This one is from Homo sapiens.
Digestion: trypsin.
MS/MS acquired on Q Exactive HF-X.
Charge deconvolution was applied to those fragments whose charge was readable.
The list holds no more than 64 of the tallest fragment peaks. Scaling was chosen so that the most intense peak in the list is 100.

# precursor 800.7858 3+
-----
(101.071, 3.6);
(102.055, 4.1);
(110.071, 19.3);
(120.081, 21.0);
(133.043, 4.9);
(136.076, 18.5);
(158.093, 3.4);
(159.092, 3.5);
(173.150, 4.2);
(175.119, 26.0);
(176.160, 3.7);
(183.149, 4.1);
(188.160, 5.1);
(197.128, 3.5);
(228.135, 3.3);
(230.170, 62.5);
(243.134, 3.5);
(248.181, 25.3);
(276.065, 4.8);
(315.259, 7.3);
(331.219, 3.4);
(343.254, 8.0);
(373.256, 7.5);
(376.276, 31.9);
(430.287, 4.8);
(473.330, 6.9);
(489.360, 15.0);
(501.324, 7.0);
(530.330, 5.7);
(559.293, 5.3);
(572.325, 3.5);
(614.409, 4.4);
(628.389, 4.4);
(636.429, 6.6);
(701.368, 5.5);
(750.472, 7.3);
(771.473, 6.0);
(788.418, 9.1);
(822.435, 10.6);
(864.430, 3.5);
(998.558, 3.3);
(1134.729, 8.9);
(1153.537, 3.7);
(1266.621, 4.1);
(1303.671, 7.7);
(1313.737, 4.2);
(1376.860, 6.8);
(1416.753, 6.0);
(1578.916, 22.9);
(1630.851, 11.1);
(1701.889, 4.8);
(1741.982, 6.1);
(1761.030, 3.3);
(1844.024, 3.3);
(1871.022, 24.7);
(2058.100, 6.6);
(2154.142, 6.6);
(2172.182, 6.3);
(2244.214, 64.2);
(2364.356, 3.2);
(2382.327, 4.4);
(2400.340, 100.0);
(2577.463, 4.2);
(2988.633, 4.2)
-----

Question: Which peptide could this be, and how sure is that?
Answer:
1. (tmt)-LSALYK(tmt)LESDYEILER (confidence 0.99)

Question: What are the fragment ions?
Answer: imm E (102.055); imm Y (136.076); y1-NH3 (158.093); y1 (175.119); intact tag (230.170); a1 (315.259); b1 (343.254); b2 (430.287); a3 (473.330); b3 (501.324); y4 (530.330); b4 (614.409); y6 (822.435); b6 (1134.729); y9 (1153.537); y10 (1266.621); b8 (1376.860); b10 (1578.916); b11 (1741.982); b12 (1871.022); y15 (2058.100); parent (2400.340)